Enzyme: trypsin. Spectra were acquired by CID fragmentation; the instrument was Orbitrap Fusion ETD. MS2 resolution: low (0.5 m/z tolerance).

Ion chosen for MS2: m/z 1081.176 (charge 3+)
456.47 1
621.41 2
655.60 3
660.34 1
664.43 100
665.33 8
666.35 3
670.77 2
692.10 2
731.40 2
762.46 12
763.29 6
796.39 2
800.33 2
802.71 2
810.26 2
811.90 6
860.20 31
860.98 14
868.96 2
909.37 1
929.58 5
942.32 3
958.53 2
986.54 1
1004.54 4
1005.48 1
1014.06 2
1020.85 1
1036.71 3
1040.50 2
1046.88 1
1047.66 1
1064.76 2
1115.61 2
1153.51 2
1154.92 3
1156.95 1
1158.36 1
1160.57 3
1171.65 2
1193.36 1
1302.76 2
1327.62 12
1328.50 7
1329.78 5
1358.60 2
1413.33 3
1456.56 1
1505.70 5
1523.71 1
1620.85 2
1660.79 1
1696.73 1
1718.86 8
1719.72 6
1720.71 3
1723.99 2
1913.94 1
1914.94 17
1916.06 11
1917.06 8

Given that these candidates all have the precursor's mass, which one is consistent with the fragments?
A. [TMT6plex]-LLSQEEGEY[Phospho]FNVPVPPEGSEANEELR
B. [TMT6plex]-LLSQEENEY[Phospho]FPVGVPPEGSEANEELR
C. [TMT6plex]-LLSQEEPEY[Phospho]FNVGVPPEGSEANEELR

A - [TMT6plex]-LLSQEEGEY[Phospho]FNVPVPPEGSEANEELR.

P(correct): 0.99
Matched peaks:
664.43 → y12++
731.40 → y6
762.46 → y14++
811.90 → y15++
868.96 → y16++
929.58 → b6
1004.54 → y9
1005.48 → y9 iso1
1327.62 → y12
1328.50 → y12 iso1
1358.60 → b9
1413.33 → b23++
1505.70 → b10
1718.86 → b12
1719.72 → b12 iso1
1914.94 → b14
1916.06 → b14 iso1